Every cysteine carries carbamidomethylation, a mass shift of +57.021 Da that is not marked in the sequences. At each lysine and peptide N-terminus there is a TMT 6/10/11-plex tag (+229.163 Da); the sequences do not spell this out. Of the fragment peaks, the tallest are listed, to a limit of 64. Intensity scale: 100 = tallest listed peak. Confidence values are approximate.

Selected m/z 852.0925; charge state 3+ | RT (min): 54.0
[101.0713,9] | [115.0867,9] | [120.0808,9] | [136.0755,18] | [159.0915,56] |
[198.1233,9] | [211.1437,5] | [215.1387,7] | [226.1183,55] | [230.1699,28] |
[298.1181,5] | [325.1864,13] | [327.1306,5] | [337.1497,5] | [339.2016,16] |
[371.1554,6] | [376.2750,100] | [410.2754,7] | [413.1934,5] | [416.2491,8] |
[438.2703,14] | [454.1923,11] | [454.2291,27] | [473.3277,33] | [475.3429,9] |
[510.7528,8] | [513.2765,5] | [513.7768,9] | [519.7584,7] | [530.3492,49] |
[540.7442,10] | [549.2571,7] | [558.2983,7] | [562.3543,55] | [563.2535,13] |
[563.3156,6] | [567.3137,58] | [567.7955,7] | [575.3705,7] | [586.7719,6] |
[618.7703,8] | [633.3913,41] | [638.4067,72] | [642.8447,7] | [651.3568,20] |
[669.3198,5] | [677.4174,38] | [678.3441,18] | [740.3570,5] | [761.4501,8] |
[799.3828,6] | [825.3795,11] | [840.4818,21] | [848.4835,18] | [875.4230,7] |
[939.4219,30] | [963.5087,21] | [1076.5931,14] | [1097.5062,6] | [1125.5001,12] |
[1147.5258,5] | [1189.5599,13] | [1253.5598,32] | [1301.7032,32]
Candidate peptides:
  WFDM[Oxidation]NWQPQLDSQAWK 99%
Formula: C113[13C]8H170N26[15N]2O31S
Precursor error: +1.6 ppm
Bonds covered: 14 of 15
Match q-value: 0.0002
Measured neutral mass: 2553.256 Da
Stretches of unproven order: P8-Q9
Fragment assignments: imm Q 101.0713, imm F 120.0808, imm W 159.0915, int. QP-CO 198.1233, int. QP 226.1183, cleaved tag 230.1699, int. PQL 339.2016, y1 376.2750, b1 416.2491, int. PQLD 454.2291, y2 562.3543, b2 563.3156, y3 633.3913, y9-NH3++ 642.8447, y9++ 651.3568, int. PQLDSQ 669.3198, b3 678.3441, y4 761.4501, b4 825.3795, y5 848.4835, b5-CH4SO 875.4230, b5 939.4219, y6 963.5087, y7 1076.5931, a6 1097.5062, b6 1125.5001, b7-CH4SO 1189.5599, b7 1253.5598, y9 1301.7032

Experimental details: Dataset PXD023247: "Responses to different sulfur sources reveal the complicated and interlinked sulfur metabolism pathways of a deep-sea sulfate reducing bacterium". Organism: Oceanidesulfovibrio marinus. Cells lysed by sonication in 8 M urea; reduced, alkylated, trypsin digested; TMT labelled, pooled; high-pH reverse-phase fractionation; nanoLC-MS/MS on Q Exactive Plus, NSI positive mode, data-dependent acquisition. Recorded for this sample: run type: fraction series; strain: CS1; material: cells. Enzymatic digestion was performed using trypsin. Instrument: Q Exactive Plus (fragmentation by HCD).